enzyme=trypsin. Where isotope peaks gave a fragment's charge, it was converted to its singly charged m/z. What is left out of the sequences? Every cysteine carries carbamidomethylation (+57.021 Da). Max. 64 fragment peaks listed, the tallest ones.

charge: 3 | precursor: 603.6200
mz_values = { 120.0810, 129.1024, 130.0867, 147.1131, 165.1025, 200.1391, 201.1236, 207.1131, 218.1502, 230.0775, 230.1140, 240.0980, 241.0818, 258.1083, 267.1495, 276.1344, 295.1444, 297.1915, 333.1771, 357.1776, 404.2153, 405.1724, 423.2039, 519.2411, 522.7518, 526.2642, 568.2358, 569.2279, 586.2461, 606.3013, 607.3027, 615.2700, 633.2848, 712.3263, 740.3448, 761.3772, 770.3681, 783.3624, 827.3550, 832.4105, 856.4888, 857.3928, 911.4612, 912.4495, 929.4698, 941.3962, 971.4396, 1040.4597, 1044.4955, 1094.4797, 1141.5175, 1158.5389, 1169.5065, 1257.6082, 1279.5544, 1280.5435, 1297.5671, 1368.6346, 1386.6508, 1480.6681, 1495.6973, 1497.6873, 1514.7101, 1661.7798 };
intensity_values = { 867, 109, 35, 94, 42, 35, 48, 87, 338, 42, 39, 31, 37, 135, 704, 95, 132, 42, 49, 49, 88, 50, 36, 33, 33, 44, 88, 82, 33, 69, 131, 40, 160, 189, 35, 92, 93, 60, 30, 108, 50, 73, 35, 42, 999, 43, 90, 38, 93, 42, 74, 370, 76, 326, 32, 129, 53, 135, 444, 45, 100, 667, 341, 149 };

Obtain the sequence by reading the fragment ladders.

For precursor m/z 603.6200 and charge 3+: neutral mass 1807.838 Da.

y ions in order from the C-terminus, measured from water plus a proton (19.018):
y1 147.1131: +128.0953 = K
y2 218.1502: +71.0371 = A
y3 333.1771: +115.0269 = D
y4 404.2153: +71.0382 = A
y5 519.2411: +115.0258 = D
y6 633.2848: +114.0437 = N
y7 761.3772: +128.0924 = K
y8 832.4105: +71.0333 = A
y9 929.4698: +97.0593 = P
y10 1044.4955: +115.0257 = D
y11 1158.5389: +114.0434 = N
y12 1257.6082: +99.0693 = V
y13 1386.6508: +129.0426 = E
y14 1514.7101: +128.0593 = Q
y15 1661.7798: +147.0697 = F
MH+ minus the last y ion: 147.07 = F

b ions in order from the N-terminus, measured from a proton (1.007):
b2 295.1444: +294.1371 = a gap consistent with F + F
b3 423.2039: +128.0595 = Q

FFQEVNDPAKNDADAK matches; calculated mass 1807.838 Da.

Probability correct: 0.99
Matched peaks: 120.08: immonium F, 129.10: y1-H2O, 130.09: y1-NH3, 147.11: y1, 200.14: y2-H2O, 201.12: y2-NH3, 218.15: y2, 230.08: internal-ND, 230.11: internal-QE-CO, 240.10: internal-QE-H2O, 258.11: internal-QE, 267.15: a2, 276.13: internal-FQ, 295.14: b2, 297.19: internal-PAK, 333.18: y3, 357.18: internal-QEV, 404.22: y4, 423.20: b3, 519.24: y5, 522.75: y10++, 526.26: internal-PAKND, 615.27: y6-H2O, 633.28: y6, 761.38: y7, 832.41: y8, 911.46: y9-H2O, 912.45: y9-NH3, 929.47: y9, 1044.50: y10, 1141.52: y11-NH3, 1158.54: y11, 1257.61: y12, 1368.63: y13-H2O, 1386.65: y13, 1497.69: y14-NH3, 1514.71: y14, 1661.78: y15